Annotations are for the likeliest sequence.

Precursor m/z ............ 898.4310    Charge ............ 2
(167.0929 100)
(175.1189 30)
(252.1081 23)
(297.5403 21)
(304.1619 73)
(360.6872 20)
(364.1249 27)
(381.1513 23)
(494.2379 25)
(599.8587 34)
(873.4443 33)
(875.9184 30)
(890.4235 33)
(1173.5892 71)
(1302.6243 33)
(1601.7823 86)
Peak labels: 167.0929 [a1]; 175.1189 [y1]; 252.1081 [b2]; 304.1619 [y2]; 381.1513 [b3]; 494.2379 [b4]; 873.4443 [y7]; 1173.5892 [y10]; 1302.6243 [y11]; 1601.7823 [y14]
Likeliest peptide: (+57.02)-HGEIESNVNLQVDER, 0.70; alternatively H(+57.02)GEIESNVNLQVDER, 0.20
From protein: Titin (Ttn, A2ASS6); Measured neutral mass: 1794.847 Da

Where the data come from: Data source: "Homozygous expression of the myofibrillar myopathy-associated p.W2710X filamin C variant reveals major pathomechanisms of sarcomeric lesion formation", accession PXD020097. Taxonomy: Mus musculus. Sample conditions: material: soleus muscle fiber sarcoplasm, laser-microdissected; extract: tryptic digest. Enzymatic digestion was performed using trypsin. Acquisition instrument: Q Exactive.